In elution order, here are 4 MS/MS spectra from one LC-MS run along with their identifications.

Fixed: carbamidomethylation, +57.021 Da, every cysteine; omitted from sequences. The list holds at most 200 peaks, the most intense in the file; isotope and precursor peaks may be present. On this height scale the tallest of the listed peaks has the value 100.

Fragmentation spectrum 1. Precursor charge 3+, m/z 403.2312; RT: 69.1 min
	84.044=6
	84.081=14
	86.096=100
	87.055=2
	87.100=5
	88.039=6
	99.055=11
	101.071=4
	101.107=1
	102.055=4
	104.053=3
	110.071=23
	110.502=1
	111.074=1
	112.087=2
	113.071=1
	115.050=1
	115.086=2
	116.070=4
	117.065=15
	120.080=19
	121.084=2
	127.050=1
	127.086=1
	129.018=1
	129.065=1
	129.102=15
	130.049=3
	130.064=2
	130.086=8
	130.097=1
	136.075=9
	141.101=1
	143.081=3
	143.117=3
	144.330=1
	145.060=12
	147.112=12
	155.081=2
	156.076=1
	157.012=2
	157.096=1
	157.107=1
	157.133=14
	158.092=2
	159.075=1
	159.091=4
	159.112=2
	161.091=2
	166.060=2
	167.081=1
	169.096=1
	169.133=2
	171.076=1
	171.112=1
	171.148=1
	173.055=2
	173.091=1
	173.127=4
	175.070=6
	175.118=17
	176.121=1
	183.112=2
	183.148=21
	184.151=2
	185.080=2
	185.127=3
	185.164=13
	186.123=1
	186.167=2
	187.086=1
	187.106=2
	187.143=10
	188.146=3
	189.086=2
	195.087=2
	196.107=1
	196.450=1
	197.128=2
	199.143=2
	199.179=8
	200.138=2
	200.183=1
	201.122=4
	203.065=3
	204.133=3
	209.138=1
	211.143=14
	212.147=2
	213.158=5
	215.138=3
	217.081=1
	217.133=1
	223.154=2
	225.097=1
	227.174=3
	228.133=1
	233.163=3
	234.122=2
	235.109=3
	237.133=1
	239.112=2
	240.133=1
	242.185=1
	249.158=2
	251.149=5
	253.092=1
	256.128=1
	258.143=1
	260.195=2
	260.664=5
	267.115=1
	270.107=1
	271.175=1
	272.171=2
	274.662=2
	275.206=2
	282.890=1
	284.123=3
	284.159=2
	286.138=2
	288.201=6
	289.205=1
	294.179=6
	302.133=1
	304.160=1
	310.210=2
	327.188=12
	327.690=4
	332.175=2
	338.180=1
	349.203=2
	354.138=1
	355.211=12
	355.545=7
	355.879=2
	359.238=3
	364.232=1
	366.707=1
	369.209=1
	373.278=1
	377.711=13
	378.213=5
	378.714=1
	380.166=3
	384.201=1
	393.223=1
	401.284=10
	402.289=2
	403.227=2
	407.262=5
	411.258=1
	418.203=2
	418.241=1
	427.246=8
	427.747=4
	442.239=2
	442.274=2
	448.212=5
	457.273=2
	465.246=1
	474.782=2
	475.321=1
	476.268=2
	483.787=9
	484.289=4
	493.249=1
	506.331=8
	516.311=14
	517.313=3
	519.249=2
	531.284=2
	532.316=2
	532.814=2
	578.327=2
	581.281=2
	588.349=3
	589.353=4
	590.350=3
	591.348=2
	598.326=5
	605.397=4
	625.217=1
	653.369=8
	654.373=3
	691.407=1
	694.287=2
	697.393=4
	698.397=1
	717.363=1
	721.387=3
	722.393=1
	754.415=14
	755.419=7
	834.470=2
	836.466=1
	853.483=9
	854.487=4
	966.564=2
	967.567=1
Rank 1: GSPLVTHDLLR (firm)
Calculated monoisotopic mass: 1206.6721 Da; Precursor mass error: -0.2 ppm; Stretches of unproven order: G1-S2
Annotated peaks: y1 +R (175.118) | y2 +L (288.201) | y3 +L (401.284) | y4 +D (516.311) | y5 +H (653.369) | y5++ (327.188) | y6 +T (754.415) | y6++ (377.711) | y7 +V (853.483) | y7++ (427.246) | y8 +L (966.564) | y8++ (483.787) | y9++ +P (532.316) | y9+++ (355.211) | b2 +GS (145.060) | y1-H2O (157.107) | y1-NH3 (158.092) | y2-NH3 (271.175) | y7-H2O++ (418.241) | y8-H2O++ (474.782) | b2-H2O (127.050) | a2 (117.065) | p+++ (403.227) | VT-CO internal (173.127) | VT-H2O internal (183.112) | PL-CO internal (183.148) | LV-CO internal (185.164) | LL-CO internal (199.179) | VT internal (201.122) | PL internal (211.143) | LV internal (213.158) | HD-CO internal (225.097) | LL internal (227.174) | TH internal (239.112) | HD internal (253.092) | PLV internal (310.210) | VTH internal (338.180) | THD internal (354.138) | PLVT internal (411.258) | immonium L/I (86.096) | immonium D (88.039) | immonium H (110.071) | immonium R-NH3 (112.087) | immonium L/I M+1 (87.100) | immonium H M+1 (111.074) | y1 M+1 (176.121) | PL-CO internal M+1 (184.151) | LV-CO internal M+1 (186.167) | LL-CO internal M+1 (200.183) | PL internal M+1 (212.147) | y2 M+1 (289.205) | y5++ M+1 (327.690) | y9+++ M+1 (355.545) | y9+++ M+2 (355.879) | y6++ M+1 (378.213) | y6++ M+2 (378.714) | y3 M+1 (402.289) | y7++ M+1 (427.747) | y8++ M+1 (484.289) | y4 M+1 (517.313) | y9++ M+1 (532.814) | y5 M+1 (654.373) | y6 M+1 (755.419) | y7 M+1 (854.487) | y8 M+1 (967.567)

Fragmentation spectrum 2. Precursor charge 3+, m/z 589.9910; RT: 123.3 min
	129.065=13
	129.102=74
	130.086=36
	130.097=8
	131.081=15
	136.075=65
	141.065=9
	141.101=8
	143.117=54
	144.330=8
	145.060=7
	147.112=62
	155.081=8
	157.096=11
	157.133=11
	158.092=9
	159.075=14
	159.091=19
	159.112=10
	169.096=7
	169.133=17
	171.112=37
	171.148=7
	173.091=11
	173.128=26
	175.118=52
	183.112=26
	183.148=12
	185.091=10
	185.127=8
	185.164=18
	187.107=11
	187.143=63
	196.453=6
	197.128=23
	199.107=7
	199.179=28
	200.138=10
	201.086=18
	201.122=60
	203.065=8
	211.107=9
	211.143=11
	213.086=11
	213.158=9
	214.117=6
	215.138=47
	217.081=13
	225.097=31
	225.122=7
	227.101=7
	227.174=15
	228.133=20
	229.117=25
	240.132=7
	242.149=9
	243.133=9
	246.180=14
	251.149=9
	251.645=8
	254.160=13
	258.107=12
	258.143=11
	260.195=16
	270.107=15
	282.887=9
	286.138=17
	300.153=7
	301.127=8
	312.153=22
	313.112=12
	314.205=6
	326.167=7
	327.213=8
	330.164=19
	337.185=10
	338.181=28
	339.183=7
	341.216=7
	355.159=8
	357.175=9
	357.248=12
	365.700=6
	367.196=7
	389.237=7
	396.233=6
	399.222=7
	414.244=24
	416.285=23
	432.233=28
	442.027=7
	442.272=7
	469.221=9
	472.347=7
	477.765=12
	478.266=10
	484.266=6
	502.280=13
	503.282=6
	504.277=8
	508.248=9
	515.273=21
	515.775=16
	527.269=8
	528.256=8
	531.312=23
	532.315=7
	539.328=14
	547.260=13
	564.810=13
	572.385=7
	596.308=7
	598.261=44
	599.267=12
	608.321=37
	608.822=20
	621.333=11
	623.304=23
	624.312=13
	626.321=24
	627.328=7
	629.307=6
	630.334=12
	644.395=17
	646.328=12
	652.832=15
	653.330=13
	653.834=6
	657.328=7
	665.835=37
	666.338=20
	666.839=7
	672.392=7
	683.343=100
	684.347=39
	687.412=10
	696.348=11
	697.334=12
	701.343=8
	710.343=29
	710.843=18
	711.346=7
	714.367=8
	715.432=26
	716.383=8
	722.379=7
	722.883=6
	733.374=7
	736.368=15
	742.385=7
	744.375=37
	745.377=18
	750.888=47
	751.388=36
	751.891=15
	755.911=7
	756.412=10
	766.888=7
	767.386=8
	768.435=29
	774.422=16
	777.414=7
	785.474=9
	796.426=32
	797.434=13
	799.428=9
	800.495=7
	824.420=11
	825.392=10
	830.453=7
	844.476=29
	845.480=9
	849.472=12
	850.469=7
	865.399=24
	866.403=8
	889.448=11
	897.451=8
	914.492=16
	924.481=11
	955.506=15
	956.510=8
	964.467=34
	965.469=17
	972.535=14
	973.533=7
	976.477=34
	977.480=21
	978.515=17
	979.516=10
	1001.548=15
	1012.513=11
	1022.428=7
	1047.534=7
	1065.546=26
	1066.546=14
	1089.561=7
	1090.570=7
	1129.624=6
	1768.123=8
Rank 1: RAVSPDGLQEAIDGLVK (firm)
Calculated monoisotopic mass: 1766.9527 Da; Precursor mass error: -0.8 ppm; Stretches of unproven order: R1-V3, P5-D6, G14-L15
Annotated peaks: y1 +K (147.112) | y2 +V (246.180) | y4 +GL (416.285) | y5 +D (531.312) | y6 +I (644.395) | y7 +A (715.432) | y8 +E (844.476) | y9 +Q (972.535) | b3 +RAV (327.213) | b4 +S (414.244) | b6 +PD (626.321) | b7 +G (683.343) | b8 +L (796.426) | b9 +Q (924.481) | b10++ +E (527.269) | y1-H2O (129.102) | y1-NH3 (130.086) | y9-NH3 (955.506) | y9-H2O++ (477.765) | b4-H2O (396.233) | b14-H2O++ (696.348) | a8 (768.435) | AVS-H2O internal (240.132) | AVS internal (258.143) | PDG internal (270.107) | DGL internal (286.138) | AID internal (300.153) | AIDG internal (357.175) | IDGL internal (399.222) | y9-H2O++ M+1 (478.266) | y5 M+1 (532.315) | b6 M+1 (627.328) | b7 M+1 (684.347) | b8 M+1 (797.434) | y8 M+1 (845.480) | y9-NH3 M+1 (956.510) | y9 M+1 (973.533)

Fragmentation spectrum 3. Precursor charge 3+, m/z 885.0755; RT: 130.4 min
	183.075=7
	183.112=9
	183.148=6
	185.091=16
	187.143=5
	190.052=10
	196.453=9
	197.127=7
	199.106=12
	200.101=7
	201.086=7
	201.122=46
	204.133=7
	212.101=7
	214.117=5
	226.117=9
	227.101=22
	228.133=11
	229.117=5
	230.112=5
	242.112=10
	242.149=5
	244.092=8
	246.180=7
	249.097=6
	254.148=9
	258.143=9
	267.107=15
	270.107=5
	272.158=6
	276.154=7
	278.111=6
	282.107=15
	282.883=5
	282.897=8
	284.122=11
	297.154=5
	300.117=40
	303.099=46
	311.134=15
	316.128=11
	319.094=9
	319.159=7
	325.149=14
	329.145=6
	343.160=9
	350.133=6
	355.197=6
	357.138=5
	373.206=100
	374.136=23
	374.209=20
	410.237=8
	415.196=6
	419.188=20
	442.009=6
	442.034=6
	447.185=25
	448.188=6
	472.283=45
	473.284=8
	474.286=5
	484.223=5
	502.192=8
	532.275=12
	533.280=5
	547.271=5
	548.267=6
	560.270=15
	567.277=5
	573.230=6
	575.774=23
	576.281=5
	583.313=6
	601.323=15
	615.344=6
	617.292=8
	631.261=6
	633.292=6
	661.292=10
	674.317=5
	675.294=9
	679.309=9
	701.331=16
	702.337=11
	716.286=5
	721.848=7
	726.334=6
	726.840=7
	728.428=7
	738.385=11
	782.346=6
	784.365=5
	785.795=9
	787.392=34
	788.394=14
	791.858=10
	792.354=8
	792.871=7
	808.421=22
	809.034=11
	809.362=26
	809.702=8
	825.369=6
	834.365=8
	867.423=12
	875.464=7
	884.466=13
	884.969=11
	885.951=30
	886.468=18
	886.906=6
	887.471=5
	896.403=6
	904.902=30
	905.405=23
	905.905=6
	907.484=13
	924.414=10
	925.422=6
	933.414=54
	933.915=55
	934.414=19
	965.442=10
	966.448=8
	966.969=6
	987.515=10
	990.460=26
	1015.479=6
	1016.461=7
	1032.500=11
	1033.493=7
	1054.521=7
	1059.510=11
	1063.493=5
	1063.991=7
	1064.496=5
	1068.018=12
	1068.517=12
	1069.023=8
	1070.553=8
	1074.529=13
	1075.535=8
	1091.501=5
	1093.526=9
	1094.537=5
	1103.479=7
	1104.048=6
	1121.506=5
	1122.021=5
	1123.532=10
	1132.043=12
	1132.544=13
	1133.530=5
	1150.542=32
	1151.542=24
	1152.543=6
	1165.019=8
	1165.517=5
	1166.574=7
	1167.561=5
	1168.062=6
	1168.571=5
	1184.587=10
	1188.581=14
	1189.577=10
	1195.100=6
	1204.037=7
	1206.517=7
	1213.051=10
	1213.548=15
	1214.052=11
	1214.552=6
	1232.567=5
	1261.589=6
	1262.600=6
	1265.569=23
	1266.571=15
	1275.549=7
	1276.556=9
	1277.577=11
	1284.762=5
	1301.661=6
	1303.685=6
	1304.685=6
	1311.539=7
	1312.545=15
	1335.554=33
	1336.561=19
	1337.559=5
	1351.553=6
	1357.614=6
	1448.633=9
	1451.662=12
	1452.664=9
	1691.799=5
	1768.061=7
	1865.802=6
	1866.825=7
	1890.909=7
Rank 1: DIPSDFLGPEMSVDGPEEHEPSLR (firm)
Calculated monoisotopic mass: 2652.2014 Da; Precursor mass error: +1.2 ppm; Stretches of unproven order: D1-I2, P3-D5, P9-E10, S12-V13, P16-E17, P21-R24
Annotated peaks: y4 (472.283) | y5 +E (601.323) | y6 +H (738.385) | y7 +E (867.423) | y9 +PE (1093.526) | y10 +G (1150.542) | y10++ (575.774) | y11 +D (1265.569) | y11++ (633.292) | y13 +SV (1451.662) | y13++ (726.334) | y14++ +M (791.858) | y16++ +PE (904.902) | y17 +G (1865.802) | y17++ (933.414) | y19++ +FL (1063.493) | y22++ +PSD (1213.051) | y22+++ (809.034) | b2 +DI (229.117) | b6 (675.294) | y4-NH3++ (228.133) | y5-H2O (583.313) | y12-NH3++ (674.317) | y17-H2O++ (924.414) | y22-H2O++ (1204.037) | a2 (201.122) | DGP internal (270.107) | PSD-H2O internal (282.107) | GPE internal (284.122) | PSD internal (300.117) | SDF internal (350.133) | PSDF internal (447.185) | PSDFL internal (560.270) | PSDFLG internal (617.292) | PSDF internal M+1 (448.188) | y4 M+1 (473.284) | y4 M+2 (474.286) | y10++ M+1 (576.281) | y13++ M+1 (726.840) | y14++ M+1 (792.354) | y22+++ M+1 (809.362) | y22+++ M+2 (809.702) | y16++ M+1 (905.405) | y16++ M+2 (905.905) | y17++ M+1 (933.915) | y17++ M+2 (934.414) | y19++ M+1 (1063.991) | y19++ M+2 (1064.496) | y9 M+1 (1094.537) | y10 M+1 (1151.542) | y10 M+2 (1152.543) | y22++ M+1 (1213.548) | y22++ M+2 (1214.052) | y22++ M+3 (1214.552) | y11 M+1 (1266.571) | y13 M+1 (1452.664)

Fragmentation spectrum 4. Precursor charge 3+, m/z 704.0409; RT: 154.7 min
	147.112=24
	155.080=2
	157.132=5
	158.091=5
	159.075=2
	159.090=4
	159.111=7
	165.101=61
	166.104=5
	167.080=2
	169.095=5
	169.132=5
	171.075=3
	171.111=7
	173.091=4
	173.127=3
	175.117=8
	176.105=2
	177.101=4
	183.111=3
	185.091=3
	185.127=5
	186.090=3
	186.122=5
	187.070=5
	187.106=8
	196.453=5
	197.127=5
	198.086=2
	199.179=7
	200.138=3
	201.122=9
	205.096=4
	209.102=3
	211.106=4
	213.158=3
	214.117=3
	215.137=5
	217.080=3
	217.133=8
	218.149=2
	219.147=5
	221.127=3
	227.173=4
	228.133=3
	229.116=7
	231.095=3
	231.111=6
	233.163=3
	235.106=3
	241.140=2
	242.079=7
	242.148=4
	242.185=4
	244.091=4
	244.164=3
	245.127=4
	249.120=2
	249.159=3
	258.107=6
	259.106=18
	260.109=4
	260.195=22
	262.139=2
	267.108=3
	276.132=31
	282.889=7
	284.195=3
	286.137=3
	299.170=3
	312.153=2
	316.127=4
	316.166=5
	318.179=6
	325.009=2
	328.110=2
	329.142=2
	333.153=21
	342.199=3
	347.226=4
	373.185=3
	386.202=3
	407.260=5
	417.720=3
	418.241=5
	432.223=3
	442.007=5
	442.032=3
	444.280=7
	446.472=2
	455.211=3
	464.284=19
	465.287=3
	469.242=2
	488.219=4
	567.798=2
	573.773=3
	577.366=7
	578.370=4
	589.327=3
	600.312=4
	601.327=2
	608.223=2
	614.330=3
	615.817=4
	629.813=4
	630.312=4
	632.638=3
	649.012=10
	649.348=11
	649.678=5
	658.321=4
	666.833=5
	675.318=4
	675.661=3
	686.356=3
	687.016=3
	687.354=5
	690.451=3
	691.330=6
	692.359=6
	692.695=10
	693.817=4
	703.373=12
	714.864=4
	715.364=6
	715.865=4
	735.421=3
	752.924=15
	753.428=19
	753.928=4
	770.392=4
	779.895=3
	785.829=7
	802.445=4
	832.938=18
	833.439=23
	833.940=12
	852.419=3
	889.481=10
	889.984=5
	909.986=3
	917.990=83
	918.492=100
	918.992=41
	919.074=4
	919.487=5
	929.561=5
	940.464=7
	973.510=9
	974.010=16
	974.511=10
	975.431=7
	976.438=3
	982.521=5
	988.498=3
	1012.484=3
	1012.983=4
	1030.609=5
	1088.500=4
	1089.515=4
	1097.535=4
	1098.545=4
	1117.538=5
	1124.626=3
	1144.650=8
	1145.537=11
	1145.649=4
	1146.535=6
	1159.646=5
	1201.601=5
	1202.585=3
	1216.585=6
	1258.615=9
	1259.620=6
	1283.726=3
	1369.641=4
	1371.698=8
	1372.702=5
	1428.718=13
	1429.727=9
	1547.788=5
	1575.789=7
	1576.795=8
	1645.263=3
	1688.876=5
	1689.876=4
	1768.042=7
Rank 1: FQGLCGFRPVEEILGFLK (firm)
Calculated monoisotopic mass: 2109.1081 Da; Precursor mass error: -3.4 ppm; Stretches of unproven order: F1-Q2, G6-R8, P9-E12
Annotated peaks: y1 +K (147.112) | y2 +L (260.195) | y3 +F (407.260) | y4 +G (464.284) | y5 +L (577.366) | y6 +I (690.451) | y10 (1144.650) | y13++ +GFR (752.924) | y14++ +C (832.938) | y15++ +L (889.481) | y16++ +G (917.990) | b2 +FQ (276.132) | b3 +G (333.153) | b15++ (852.419) | y2-H2O (242.185) | y11-NH3 (1283.726) | b2-NH3 (259.106) | b3-NH3 (316.127) | b10-NH3 (1145.537) | ILG internal (284.195) | QGL internal (299.170) | LGF internal (318.179) | PVEE internal (455.211) | b2-NH3 M+1 (260.109) | y4 M+1 (465.287) | y5 M+1 (578.370) | y13++ M+1 (753.428) | y13++ M+2 (753.928) | y14++ M+1 (833.439) | y14++ M+2 (833.940) | y15++ M+1 (889.984) | y16++ M+1 (918.492) | y16++ M+2 (918.992) | y16++ M+3 (919.487) | y10 M+1 (1145.649) | b10-NH3 M+1 (1146.535)

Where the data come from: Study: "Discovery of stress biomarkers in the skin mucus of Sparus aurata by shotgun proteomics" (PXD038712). Sample: Sparus aurata. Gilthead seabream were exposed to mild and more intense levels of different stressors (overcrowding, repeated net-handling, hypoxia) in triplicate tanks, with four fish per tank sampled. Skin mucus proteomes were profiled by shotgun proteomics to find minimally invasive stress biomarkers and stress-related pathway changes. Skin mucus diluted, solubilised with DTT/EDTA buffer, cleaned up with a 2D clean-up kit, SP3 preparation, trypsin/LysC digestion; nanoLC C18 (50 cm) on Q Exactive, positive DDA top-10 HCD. Recorded for this sample: material: skin mucus; treatment: hypoxia. The peptides come from proteins digested with trypsin. The instrument was Q Exactive.